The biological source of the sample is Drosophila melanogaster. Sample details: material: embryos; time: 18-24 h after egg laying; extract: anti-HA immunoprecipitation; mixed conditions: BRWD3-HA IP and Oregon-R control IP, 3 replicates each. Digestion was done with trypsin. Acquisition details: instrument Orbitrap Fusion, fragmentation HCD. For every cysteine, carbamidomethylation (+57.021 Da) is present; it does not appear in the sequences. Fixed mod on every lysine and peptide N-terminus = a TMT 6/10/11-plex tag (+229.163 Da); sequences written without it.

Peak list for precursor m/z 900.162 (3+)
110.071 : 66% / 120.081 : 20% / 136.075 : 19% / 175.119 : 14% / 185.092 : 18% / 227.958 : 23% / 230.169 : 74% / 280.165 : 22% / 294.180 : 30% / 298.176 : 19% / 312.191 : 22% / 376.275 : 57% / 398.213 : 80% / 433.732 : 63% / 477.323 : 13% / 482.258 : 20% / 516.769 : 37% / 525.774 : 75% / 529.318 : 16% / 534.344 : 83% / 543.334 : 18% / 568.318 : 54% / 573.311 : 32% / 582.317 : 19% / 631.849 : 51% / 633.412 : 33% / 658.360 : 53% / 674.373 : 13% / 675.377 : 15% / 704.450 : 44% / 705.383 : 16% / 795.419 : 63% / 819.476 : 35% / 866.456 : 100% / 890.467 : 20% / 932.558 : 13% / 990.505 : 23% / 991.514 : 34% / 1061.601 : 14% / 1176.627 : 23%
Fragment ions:
immonium H	110.071
immonium F	120.081
int(PS)	185.092
intact tag	230.169
int(PSI-H2O)	280.165
int(PSI)	298.176
y_1+	376.275
b_5++	398.213
b_6++	433.732
y_2+	477.323
b_7++	482.258
b_8-H2O++	516.769
b_8++	525.774
b_3+	529.318
y_3+	534.344
b_9-H2O++	573.311
b_9++	582.317
b_10++	631.849
y_4+	633.412
b_4+	658.360
y_5+	704.450
b_11++	705.383
b_5+	795.419
y_6+	819.476
b_6+	866.456
y_7+	932.558
y_8+	1061.601
y_9+	1176.627
Sequence: VAEEHAPSIVFIDEIDAVGTK
Estimated confidence: 99%
Modified residues: only the fixed ones | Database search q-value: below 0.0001 | From protein: 26S proteasome regulatory subunit 4 (Rpt2, P48601) | Position in protein: 272-292 | Observed mass: 2697.464 Da | Stretches of unproven order: V1-E3